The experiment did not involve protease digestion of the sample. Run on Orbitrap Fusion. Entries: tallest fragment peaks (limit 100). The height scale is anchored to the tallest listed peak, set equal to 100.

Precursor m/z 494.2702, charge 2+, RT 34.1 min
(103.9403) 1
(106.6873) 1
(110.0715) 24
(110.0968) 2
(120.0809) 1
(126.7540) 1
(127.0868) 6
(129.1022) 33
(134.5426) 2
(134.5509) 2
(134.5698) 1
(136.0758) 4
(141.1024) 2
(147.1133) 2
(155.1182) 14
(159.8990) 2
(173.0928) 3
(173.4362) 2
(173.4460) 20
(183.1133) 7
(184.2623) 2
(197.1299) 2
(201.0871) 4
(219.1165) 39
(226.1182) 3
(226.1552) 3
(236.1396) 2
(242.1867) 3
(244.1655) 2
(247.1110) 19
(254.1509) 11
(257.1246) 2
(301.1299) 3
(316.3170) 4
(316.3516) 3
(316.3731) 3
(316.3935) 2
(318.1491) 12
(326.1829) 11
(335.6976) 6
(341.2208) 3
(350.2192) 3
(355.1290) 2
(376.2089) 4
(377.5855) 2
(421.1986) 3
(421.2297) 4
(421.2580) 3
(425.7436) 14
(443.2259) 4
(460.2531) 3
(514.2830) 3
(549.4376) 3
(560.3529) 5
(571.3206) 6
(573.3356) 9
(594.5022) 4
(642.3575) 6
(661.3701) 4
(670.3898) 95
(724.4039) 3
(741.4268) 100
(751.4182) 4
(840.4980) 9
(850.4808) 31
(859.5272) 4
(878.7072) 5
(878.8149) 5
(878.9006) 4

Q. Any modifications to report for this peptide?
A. Yes. Mods: oxidation on M1.

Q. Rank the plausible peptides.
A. M[+15.9949]VAPLREGV
Match probability: 99%

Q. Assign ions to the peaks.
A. 741.4268 [y7] | 670.3898 [y6] | 219.1165 [a2] | 247.1110 [b2] | 318.1491 [b3] | 254.1509 [b3-64] | 840.4980 [y8] | 573.3356 [y5] | 183.1133 [b2-64] | 335.6976 [y6^2] | 443.2259 [y4-17] | 724.4039 [y7-17] | 460.2531 [y4]

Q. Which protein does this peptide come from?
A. Ectoderm-neural cortex protein 1 (ENC1, O14682), residues 426 to 434.